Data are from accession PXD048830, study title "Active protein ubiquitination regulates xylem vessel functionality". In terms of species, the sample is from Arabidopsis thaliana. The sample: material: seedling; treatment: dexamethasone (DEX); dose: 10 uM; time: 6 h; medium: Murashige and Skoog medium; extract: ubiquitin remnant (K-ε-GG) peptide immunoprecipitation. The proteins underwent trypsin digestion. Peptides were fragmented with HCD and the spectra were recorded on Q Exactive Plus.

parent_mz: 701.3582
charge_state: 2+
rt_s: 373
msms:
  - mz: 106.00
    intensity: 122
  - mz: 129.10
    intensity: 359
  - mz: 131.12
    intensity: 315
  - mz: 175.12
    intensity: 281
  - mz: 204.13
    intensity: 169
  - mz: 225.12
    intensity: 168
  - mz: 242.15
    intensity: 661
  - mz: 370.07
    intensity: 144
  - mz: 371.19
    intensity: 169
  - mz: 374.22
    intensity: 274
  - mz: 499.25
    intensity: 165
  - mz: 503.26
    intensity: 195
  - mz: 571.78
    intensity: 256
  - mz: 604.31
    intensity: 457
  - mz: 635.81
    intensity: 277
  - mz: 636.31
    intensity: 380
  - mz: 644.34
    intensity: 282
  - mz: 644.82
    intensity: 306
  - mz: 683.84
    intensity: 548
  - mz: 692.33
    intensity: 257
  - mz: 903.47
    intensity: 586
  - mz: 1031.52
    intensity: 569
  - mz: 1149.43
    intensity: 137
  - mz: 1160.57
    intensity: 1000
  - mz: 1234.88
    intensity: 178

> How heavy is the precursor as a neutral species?
Mass (neutral) 1400.702 Da, computed as (m/z − 1.00728) × 2.

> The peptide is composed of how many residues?
Residue count: 11.

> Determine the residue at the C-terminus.
R, that is, arginine.

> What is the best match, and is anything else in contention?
{"LQEQGK[GG]TEQAR": "very strong"}

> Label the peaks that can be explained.
- y9, 1160.57
- b2, 242.15
- y7, 903.47
- y8, 1031.52
- y5, 604.31
- y10-NH3++, 636.31
- y10++, 644.82
- y1, 175.12
- y10-H2O++, 635.81
- y3, 374.22
- y9-H2O++, 571.78
- y4, 503.26
- b3, 371.19
- b2-NH3, 225.12
- b4, 499.25